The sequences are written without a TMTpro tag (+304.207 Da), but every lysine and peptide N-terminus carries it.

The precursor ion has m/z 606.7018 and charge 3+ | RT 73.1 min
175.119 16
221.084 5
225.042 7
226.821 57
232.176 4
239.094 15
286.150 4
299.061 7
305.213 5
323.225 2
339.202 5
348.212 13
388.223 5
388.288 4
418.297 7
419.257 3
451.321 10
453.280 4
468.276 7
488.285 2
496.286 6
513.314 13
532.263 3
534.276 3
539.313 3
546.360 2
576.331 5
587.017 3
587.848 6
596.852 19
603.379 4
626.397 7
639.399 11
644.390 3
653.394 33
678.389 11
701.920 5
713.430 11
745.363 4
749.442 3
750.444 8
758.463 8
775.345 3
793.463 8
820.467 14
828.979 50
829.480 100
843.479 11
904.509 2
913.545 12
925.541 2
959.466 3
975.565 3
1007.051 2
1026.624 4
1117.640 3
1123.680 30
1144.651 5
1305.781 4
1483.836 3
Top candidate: YARPLSLSLPLQR, 99%
Molecular formula: C77[13C]7H141N21[15N]2O21 | Monoisotopic mass: 1817.0848 Da | Precursor error: -0.7 ppm | Intensity explained: 39% | Cleavages seen: 11 of 12 | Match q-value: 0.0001 | Order taken from the database: S6-L7
Peak identities:
175.119 → y1
286.150 → y2-NH3
305.213 → tag ion
339.202 → b3-H2O^2+
348.212 → b3^2+
388.223 → b4-NH3^2+
453.280 → b5^2+
468.276 → b1
488.285 → b6-NH3^2+
496.286 → y4-NH3
513.314 → y4
539.313 → b2
587.848 → b8-H2O^2+
596.852 → b8^2+
626.397 → y5
644.390 → b9-H2O^2+
653.394 → b9^2+
678.389 → b3-NH3
701.920 → b10^2+
713.430 → y6
758.463 → b11^2+
913.545 → y8
975.565 → b6-NH3
1026.624 → y9
1123.680 → y10
1305.781 → b9

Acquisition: Proteolytic enzyme: trypsin. Acquisition instrument: Orbitrap Fusion Lumos.